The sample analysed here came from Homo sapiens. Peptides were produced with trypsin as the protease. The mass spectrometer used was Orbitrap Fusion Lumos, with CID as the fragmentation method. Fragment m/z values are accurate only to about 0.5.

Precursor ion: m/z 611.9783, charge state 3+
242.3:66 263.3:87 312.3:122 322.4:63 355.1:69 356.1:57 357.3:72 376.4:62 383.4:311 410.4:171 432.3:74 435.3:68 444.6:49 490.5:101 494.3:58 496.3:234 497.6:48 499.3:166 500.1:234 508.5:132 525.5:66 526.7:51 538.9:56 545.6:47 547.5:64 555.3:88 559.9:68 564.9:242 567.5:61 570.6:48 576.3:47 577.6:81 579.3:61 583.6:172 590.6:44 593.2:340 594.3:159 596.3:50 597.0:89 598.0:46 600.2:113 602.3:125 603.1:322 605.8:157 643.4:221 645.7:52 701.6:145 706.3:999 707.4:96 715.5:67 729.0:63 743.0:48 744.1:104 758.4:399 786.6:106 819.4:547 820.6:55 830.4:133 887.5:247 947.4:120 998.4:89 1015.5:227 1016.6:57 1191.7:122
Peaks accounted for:
m/z 312.3: y2 +HR
m/z 383.4: y3 +A
m/z 496.3: y4 +L
m/z 643.4: y5 +F
m/z 322.4: y5²⁺
m/z 758.4: y6 +D
m/z 887.5: y7 +E
m/z 1015.5: y8 +Q
m/z 508.5: y8²⁺
m/z 564.9: y9²⁺ +L
m/z 494.3: b2 +(tmt)-DC(mmts)
m/z 593.2: b3 +V
m/z 706.3: b4 +L
m/z 819.4: b5 +L
m/z 410.4: b5²⁺
m/z 947.4: b6 +Q
m/z 538.9: b7²⁺ +E
m/z 1191.7: b8 +D
m/z 596.3: b8²⁺
m/z 830.4: b12²⁺
m/z 435.3: y7-H2O²⁺
m/z 499.3: y8-H2O²⁺
m/z 594.3: b3+i
m/z 707.4: b4+i
m/z 820.6: b5+i
m/z 1016.6: y8+i
First choice: (tmt)-DC(mmts)VLLQEDFLAHR
Match probability: 0.99
Calculated monoisotopic mass: 1832.9116 Da | Error: +0.8 ppm | Neutral mass: 1832.913 Da | Order not fixed by the main ion series: D1-C2